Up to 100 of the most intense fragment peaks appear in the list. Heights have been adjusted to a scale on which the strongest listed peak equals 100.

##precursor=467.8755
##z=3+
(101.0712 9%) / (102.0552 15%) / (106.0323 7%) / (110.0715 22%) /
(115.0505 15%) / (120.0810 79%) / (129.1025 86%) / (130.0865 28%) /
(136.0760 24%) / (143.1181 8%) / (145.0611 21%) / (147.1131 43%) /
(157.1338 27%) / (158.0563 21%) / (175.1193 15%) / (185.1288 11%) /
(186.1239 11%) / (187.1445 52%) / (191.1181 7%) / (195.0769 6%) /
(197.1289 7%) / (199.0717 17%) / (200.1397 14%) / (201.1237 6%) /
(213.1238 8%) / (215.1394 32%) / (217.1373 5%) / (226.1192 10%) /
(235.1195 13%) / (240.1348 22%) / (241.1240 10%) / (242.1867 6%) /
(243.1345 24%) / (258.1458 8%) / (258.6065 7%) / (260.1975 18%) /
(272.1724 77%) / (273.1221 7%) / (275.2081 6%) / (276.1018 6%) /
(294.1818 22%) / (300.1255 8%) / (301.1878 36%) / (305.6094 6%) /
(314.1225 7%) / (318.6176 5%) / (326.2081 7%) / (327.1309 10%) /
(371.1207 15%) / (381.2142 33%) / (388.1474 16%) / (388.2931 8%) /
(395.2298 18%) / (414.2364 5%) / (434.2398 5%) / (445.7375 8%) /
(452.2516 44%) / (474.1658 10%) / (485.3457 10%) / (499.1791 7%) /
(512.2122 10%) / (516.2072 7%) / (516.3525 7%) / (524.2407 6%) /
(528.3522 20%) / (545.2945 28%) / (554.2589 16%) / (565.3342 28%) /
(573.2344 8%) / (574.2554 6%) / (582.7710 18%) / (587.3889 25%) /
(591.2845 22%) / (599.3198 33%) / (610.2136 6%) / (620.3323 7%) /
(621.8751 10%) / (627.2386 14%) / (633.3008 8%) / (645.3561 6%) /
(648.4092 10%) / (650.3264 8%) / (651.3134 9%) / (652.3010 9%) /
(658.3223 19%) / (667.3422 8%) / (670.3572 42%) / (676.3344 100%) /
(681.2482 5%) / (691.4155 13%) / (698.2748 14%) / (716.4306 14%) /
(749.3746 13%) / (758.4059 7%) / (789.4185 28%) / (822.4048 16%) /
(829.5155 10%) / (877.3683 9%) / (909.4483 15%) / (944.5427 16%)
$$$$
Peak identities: imm. Q at 101.0712, imm. F at 120.0810, y1-H2O at 129.1025, y1-NH3 at 130.0865, y1 at 147.1131, y2 at 294.1818, y3 at 381.2142, y4-H2O at 434.2398, y4 at 452.2516, y5 at 599.3198, y6 at 670.3572, y8-NH3 at 909.4483
Best match: [Acetyl]-NGDM[Oxidation]QQAFASFK, probability 99%
Elemental formula: C60H88N16O21S | Monoisotopic mass: 1400.6031 Da | Precursor mass error: +1.1 ppm | Cleavages seen: 6 of 11

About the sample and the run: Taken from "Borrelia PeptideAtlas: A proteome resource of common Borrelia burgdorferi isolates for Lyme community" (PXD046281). The origin of the sample is Borreliella burgdorferi. Conditions of this sample: run type: fraction series; strain: B31-5A4; extract: total proteome, high pH reversed-phase fractionation; fraction: fraction 14.